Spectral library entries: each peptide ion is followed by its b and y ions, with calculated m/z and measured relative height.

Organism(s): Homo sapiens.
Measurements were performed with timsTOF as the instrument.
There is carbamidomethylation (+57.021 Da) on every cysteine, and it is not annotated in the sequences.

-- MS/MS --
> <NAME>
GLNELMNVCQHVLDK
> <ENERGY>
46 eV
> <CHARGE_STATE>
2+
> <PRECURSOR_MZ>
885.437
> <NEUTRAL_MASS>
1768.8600
• 1356.676 = 51 y11
• 1243.592 = 72 y10
• 1112.552 = 36 y9
• 998.509 = 49 y8
• 899.440 = 100 y7
• 871.434 = 14 b8
• 658.323 = 78 b6
• 611.351 = 41 y5
• 527.282 = 62 b5
• 474.292 = 93 y4
• 414.198 = 64 b4
• 375.224 = 74 y3
• 285.156 = 89 b3
• 262.140 = 64 y2

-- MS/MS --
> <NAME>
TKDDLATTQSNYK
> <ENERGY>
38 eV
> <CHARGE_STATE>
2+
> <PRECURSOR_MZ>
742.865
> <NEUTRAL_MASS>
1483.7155
• 1255.580 = 42 y11
• 1140.553 = 89 y10
• 1061.511 = 48 b10
• 1025.526 = 58 y9
• 974.479 = 21 b9
• 912.442 = 47 y8
• 846.420 = 60 b8
• 841.405 = 54 y7
• 745.373 = 100 b7
• 740.357 = 59 y6
• 644.325 = 69 b6
• 639.310 = 66 y5
• 573.288 = 52 b5
• 511.251 = 80 y4
• 460.204 = 87 b4
• 345.177 = 48 b3

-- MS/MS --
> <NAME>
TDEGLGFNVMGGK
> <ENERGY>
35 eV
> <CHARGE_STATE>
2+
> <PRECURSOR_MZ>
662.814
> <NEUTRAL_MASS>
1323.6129
• 1223.573 = 15 y12
• 1108.546 = 32 y11
• 979.503 = 16 y10
• 933.431 = 32 b9
• 922.482 = 68 y9
• 834.363 = 46 b8
• 809.397 = 100 y8
• 752.376 = 73 y7
• 720.320 = 69 b7
• 605.308 = 54 y6
• 516.230 = 58 b5
• 491.265 = 54 y5
• 403.146 = 63 b4
• 392.196 = 69 y4
• 346.124 = 32 b3
• 261.156 = 78 y3

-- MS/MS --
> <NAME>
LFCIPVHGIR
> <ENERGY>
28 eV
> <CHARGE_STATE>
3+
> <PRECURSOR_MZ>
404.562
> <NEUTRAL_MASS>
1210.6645
• 951.519 = 22 y8
• 791.489 = 49 y7
• 678.405 = 100 y6
• 631.327 = 41 b5
• 581.352 = 85 y5
• 482.283 = 50 y4
• 396.248 = 35 y7 2+
• 345.224 = 55 y3
• 339.706 = 54 y6 2+

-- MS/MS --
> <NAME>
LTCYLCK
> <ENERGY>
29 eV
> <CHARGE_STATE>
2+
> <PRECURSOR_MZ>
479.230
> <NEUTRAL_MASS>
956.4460
• 844.369 = 31 y6
• 743.321 = 100 y5
• 583.291 = 45 y4
• 538.233 = 27 b4
• 420.228 = 40 y3
• 307.143 = 44 y2

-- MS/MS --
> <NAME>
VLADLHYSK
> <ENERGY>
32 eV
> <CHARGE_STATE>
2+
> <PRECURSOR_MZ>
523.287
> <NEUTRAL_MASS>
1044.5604
• 946.499 = 92 y8
• 833.415 = 61 y7
• 762.378 = 60 y6
• 647.351 = 10 y5
• 534.267 = 100 y4
• 399.224 = 93 b4
• 397.208 = 82 y3

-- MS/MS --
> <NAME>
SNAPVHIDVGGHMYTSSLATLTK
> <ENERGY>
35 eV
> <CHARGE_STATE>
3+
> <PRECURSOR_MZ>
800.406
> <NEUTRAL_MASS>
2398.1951
• 1084.589 = 20 y10
• 1064.049 = 35 y20 2+
• 1047.522 = 35 b11
• 1019.986 = 78 b20 2+
• 969.462 = 50 b19 2+
• 965.988 = 40 y18 2+
• 921.525 = 24 y9
• 834.410 = 14 b8
• 820.477 = 35 y8
• 790.370 = 33 b15 2+
• 783.403 = 100 y15 2+
• 739.846 = 54 b14 2+
• 733.445 = 50 y7
• 719.383 = 29 b7
• 676.848 = 37 y12 2+
• 658.314 = 62 b13 2+
• 606.299 = 45 b6
• 592.794 = 80 b12 2+
• 533.329 = 65 y5